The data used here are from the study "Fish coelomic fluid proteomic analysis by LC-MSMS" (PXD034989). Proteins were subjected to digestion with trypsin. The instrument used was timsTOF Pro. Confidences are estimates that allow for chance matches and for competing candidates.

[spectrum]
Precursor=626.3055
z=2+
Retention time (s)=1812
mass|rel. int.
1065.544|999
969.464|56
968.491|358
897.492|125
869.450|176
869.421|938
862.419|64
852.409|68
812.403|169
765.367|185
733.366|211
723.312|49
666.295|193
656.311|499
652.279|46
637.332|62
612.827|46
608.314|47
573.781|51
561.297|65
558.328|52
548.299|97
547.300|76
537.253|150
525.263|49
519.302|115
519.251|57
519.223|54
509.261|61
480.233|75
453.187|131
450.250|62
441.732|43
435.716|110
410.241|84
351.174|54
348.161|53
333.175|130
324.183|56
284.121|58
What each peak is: {"y3 +EGK": 333.175, "y4 +W": 519.251, "y5 +H": 656.311, "y7 +GV": 812.403, "y8 +G": 869.421, "y9 +V": 968.491, "y10 +P": 1065.544, "b3 +DAP": 284.121, "b8": 733.366, "GGVH internal": 351.174, "PVGGV internal": 410.241, "HWE internal": 453.187, "GVHW internal": 480.233, "PVGGVH internal": 547.300}
Best match: DAPVGGVHWEGK (secure)
Modifications: none; Elemental formula: C56H82N16O17; Calculated monoisotopic mass: 1250.6044 Da; Mass error: -6.3 ppm; Explained intensity: 64%; Bond coverage: 7 of 11; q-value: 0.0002; Order not fixed by the main ion series: D1-A2, G6-V7, E10-K12